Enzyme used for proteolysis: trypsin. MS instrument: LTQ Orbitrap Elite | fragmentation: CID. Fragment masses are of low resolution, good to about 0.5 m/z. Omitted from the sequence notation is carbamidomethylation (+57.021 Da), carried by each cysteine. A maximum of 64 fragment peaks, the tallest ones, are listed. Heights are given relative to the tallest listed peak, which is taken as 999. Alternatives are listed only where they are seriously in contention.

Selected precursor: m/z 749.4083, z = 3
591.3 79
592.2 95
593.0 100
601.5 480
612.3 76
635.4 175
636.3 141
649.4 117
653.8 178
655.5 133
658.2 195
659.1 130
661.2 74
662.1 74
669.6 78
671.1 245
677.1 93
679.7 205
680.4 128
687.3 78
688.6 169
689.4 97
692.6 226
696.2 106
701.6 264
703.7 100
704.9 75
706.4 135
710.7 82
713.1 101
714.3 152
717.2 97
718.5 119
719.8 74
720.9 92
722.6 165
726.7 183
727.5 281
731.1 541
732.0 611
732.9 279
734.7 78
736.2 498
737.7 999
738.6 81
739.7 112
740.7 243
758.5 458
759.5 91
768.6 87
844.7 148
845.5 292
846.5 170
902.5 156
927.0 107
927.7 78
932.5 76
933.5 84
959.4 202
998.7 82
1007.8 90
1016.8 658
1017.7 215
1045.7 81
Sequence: unknown